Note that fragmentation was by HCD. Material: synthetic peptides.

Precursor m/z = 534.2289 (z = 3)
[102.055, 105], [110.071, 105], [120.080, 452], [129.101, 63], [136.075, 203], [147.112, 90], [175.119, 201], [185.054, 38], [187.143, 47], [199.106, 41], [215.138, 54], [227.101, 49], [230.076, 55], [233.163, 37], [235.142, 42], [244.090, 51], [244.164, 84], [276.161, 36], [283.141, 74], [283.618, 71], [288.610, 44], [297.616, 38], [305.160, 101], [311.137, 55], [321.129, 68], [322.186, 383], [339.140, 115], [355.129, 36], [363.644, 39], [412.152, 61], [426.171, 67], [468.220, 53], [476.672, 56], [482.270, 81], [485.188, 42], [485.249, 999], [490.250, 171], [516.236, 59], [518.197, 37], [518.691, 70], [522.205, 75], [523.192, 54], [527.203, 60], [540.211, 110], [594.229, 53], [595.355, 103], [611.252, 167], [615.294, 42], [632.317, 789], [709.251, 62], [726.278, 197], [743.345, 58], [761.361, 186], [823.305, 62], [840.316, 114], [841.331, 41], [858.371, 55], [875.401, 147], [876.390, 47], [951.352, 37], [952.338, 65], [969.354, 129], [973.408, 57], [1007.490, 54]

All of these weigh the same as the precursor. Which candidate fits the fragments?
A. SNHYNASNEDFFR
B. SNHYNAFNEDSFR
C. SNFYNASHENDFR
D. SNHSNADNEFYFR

D fits best.

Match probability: 0.99
Peak annotations:
  102.055 immonium E
  110.071 immonium H
  120.080 immonium F
  136.075 immonium Y
  175.119 y1
  185.054 b2-NH3
  230.076 int. DN
  244.090 int. NE
  283.141 int. FY-CO
  297.616 b6-NH3^2+
  305.160 y2-NH3
  311.137 int. FY
  321.129 b3-H2O
  322.186 y2
  339.140 b3
  355.129 b7-NH3^2+
  363.644 b7^2+
  412.152 b8-NH3^2+
  426.171 b4
  468.220 y3-NH3
  476.672 b9-NH3^2+
  485.188 b9^2+
  485.249 y3
  522.205 b5-H2O
  523.192 b5-NH3
  540.211 b5
  594.229 b6-NH3
  611.252 b6
  615.294 y4-NH3
  632.317 y4
  709.251 b7-NH3
  726.278 b7
  743.345 y5-H2O
  761.361 y5
  840.316 b8
  858.371 y6-NH3
  875.401 y6
  951.352 b9-H2O
  952.338 b9-NH3
  969.354 b9
  973.408 y7-NH3